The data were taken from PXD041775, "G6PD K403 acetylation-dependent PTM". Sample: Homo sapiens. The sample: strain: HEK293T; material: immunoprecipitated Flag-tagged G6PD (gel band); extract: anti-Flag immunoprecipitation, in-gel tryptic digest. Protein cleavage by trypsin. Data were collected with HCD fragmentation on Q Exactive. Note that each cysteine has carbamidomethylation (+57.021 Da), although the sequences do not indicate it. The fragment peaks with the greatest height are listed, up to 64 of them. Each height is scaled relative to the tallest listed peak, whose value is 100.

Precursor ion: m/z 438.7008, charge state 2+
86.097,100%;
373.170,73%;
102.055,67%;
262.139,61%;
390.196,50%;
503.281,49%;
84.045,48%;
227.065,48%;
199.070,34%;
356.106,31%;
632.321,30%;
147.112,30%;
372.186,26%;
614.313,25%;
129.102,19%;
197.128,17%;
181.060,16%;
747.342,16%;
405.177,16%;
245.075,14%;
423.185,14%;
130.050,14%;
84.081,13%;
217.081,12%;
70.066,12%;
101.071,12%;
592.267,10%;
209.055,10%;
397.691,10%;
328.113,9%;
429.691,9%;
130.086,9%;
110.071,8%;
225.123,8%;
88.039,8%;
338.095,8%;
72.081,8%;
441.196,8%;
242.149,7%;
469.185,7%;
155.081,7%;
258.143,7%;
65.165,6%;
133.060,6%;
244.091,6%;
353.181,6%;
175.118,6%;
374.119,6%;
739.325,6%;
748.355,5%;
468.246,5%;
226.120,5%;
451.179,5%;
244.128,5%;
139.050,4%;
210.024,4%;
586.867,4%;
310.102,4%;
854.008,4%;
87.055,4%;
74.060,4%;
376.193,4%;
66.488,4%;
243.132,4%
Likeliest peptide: EDELQDK - confident
PTMs: none
Molecular formula: C35H57N9O17
Precursor error: -0.2 ppm
Explained intensity: 73%
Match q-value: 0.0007
Organism: Bos taurus
Measured neutral mass: 875.387 Da
Specificity: one end was not made by the enzyme
Stretches of unproven order: none
Matched peaks:
84.05,imm(E-H2O)
84.08,imm(K-NH3)
86.10,imm(L/I)
88.04,imm(D)
101.07,imm(Q)
102.06,a1
129.10,y1-H2O
130.09,y1-NH3
147.11,y1
217.08,a2
225.12,int EL-H2O
227.07,b2-H2O
242.15,int LQ
243.13,int EL
244.09,int QD
244.13,y2-H2O
245.08,b2
262.14,y2
356.11,b3-H2O
372.19,y3-H2O
373.17,y3-NH3
374.12,b3
390.20,y3
429.69,parent-H2O 2+
469.19,b4-H2O
503.28,y4
614.31,y5-H2O
632.32,y5
747.34,y6